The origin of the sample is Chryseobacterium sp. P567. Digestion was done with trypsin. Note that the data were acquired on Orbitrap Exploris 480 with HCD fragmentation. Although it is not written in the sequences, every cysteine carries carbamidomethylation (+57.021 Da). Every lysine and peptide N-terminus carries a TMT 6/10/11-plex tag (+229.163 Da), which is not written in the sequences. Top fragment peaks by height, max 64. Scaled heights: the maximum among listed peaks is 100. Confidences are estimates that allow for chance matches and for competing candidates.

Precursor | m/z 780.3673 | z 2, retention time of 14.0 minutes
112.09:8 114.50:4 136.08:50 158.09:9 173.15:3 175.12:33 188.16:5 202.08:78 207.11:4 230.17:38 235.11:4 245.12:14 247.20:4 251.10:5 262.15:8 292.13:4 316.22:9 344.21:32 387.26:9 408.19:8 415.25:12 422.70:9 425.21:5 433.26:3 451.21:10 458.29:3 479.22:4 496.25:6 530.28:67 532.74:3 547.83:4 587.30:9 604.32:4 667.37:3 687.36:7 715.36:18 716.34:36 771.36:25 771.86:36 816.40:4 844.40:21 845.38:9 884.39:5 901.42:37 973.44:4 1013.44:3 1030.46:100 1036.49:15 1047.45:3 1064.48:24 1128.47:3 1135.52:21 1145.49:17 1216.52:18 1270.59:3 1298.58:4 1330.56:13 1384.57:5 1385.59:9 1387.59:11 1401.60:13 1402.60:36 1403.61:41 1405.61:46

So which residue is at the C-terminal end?
Arginine, i.e. R.

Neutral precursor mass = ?
With 1.00728 as the proton mass, (m/z − 1.00728) × 2 = 1558.720 Da.

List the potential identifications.
* NADGQEGYAYSR	99%

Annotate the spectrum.
imm R-NH3 (112.09); imm Y (136.08); y1-NH3 (158.09); y1 (175.12); internal-YA-CO (207.11); tag ion (230.17); internal-YA (235.11); y2-NH3 (245.12); internal-YS (251.10); y2 (262.15); internal-GYA (292.13); a1 (316.22); b1 (344.21); a2 (387.26); y3-NH3 (408.19); b2 (415.25); y3 (425.21); y4-NH3 (479.22); y4 (496.25); b3 (530.28); b4 (587.30); a5 (687.36); b5 (715.36); y6 (716.34); precursor-H2O++ (771.36); precursor-NH3++ (771.86); a6 (816.40); b6 (844.40); y7 (845.38); b7-NH3 (884.39); b7 (901.42); y8 (973.44); y9-NH3 (1013.44); y9 (1030.46); a8 (1036.49); b8-NH3 (1047.45); b8 (1064.48); b9 (1135.52); y10 (1145.49); y11 (1216.52); a10 (1270.59); b10 (1298.58)

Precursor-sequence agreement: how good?
The computed m/z is 780.3680; the error is therefore -0.9 ppm.